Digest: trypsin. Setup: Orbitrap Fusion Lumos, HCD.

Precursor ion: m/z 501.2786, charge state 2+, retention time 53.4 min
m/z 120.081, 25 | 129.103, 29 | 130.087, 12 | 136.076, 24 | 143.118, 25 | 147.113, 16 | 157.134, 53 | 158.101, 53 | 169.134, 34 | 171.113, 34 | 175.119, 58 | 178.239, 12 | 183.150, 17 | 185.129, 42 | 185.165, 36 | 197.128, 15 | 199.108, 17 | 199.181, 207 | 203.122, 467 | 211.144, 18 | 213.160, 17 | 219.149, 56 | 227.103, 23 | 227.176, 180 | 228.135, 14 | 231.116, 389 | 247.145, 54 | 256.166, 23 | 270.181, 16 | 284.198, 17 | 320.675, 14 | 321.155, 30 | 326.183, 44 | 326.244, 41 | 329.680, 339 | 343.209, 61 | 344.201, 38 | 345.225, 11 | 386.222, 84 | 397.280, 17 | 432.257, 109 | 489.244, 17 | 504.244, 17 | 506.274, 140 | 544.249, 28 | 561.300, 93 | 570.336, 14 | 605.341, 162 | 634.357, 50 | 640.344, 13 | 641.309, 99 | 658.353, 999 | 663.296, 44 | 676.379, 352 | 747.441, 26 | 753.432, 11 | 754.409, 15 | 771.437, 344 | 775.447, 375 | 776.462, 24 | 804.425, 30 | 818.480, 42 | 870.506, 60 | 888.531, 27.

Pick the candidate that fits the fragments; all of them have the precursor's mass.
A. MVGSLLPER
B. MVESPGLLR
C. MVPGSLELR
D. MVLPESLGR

D. Matched b and y ions by option: 5 for A, 6 for B, 5 for C and 11 for D.

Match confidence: very high
Fragment matches:
143.118 LG-CO internal
171.113 LG internal
175.119 y1
183.150 LP-CO internal
185.165 VL-CO internal
199.108 PE-CO internal
203.122 a2
211.144 LP internal
213.160 VL internal
227.103 PE internal
231.116 b2
320.675 y6-H2O^2+
329.680 y6^2+
344.201 b3
345.225 y3
386.222 y7^2+
432.257 y4
561.300 y5
640.344 y6-H2O
658.353 y6
753.432 y7-H2O
754.409 y7-NH3
771.437 y7
870.506 y8
Another precursor seems to contribute: LLVAVYPAR (2+), giving b2 227.176, b3 326.244, y3 343.209, b4 397.280, y4 506.274, y5 605.341, y6 676.379, y7 775.447, y8 888.531